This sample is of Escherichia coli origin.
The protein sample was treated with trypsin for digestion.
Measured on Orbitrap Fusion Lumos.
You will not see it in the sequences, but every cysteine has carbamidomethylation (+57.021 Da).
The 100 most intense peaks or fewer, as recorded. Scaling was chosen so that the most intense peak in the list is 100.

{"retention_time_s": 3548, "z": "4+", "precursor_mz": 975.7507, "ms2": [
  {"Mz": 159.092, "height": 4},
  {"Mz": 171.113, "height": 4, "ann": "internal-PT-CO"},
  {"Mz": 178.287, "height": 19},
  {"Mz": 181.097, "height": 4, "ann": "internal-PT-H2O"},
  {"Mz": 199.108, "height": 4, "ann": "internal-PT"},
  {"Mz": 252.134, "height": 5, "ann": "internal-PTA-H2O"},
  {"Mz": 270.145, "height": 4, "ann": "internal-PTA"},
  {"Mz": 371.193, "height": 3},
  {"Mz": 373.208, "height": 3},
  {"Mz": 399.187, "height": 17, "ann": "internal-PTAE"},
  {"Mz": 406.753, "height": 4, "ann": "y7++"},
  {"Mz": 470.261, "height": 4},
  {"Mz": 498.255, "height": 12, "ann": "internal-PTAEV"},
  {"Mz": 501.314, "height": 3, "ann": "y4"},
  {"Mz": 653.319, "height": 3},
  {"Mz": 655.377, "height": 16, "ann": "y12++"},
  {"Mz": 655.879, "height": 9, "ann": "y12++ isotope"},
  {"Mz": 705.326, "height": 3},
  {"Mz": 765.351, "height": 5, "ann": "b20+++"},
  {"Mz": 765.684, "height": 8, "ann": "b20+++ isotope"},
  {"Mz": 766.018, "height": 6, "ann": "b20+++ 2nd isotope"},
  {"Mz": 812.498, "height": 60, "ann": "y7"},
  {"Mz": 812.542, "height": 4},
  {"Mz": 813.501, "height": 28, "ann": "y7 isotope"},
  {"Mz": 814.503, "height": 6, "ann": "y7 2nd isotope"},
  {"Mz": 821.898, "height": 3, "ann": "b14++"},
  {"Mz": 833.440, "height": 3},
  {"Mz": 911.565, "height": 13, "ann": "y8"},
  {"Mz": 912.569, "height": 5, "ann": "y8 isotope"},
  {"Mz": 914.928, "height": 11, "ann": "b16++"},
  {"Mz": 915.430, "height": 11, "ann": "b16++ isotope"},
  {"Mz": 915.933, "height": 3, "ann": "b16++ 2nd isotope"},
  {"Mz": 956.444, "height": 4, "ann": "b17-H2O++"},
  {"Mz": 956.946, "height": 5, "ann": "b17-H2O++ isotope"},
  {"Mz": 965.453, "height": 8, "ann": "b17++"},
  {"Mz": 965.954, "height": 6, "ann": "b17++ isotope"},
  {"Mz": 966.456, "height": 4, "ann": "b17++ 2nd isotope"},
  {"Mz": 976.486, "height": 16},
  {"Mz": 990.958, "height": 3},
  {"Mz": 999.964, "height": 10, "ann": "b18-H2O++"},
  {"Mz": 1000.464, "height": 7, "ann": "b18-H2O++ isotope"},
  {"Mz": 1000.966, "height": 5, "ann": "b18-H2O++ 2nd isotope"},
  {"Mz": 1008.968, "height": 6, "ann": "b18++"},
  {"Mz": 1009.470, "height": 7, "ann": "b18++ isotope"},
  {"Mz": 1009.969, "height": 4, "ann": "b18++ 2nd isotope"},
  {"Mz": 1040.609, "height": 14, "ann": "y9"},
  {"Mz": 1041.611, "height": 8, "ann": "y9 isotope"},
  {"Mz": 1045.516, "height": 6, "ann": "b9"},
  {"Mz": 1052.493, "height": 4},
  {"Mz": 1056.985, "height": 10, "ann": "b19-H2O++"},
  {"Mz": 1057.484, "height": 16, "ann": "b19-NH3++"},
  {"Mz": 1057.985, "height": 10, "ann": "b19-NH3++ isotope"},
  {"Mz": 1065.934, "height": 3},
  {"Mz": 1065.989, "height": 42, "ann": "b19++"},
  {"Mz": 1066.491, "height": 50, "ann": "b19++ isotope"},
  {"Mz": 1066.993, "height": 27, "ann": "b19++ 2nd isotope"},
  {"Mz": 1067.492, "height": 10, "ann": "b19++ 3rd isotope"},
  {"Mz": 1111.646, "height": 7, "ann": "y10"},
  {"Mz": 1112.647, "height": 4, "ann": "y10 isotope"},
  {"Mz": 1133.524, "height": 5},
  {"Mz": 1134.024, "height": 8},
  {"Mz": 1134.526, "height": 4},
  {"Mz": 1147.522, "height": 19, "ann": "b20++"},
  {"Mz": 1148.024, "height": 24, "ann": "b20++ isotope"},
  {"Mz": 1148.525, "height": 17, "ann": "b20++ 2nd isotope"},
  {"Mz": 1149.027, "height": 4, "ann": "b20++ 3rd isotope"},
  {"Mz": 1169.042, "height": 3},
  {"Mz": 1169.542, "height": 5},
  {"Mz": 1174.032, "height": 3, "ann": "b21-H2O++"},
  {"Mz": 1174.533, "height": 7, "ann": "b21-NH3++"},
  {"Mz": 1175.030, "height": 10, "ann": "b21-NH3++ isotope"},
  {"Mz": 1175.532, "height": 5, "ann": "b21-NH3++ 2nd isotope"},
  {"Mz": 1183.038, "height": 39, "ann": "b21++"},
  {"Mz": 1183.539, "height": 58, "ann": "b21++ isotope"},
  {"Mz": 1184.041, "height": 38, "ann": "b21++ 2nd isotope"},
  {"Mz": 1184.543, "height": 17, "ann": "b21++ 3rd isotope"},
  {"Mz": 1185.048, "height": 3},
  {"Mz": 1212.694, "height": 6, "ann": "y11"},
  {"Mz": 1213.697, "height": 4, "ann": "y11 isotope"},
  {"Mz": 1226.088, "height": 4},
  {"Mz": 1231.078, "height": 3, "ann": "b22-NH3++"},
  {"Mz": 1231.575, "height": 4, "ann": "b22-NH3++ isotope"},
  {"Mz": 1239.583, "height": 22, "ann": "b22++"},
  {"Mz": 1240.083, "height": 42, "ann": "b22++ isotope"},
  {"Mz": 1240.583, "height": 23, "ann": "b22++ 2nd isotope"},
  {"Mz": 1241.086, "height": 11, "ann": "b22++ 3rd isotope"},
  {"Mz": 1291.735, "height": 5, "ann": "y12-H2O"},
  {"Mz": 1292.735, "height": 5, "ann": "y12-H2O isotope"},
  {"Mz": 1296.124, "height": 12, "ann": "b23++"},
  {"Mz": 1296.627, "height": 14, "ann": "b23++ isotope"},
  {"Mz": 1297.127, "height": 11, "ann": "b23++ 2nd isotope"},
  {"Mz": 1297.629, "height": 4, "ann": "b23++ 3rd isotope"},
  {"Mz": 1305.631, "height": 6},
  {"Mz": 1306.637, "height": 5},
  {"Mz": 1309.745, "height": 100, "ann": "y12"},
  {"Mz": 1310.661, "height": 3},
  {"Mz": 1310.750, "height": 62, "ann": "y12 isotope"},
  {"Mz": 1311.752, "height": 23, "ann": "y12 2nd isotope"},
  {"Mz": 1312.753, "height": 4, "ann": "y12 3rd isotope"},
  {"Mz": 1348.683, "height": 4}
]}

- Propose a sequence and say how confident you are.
  FAGDLFHTRPLEEEADTSNYALIPTAEVPLTNLVR [very high]

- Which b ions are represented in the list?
  b9, b14, b16, b17, b18, b19, b20, b21, b22 and b23.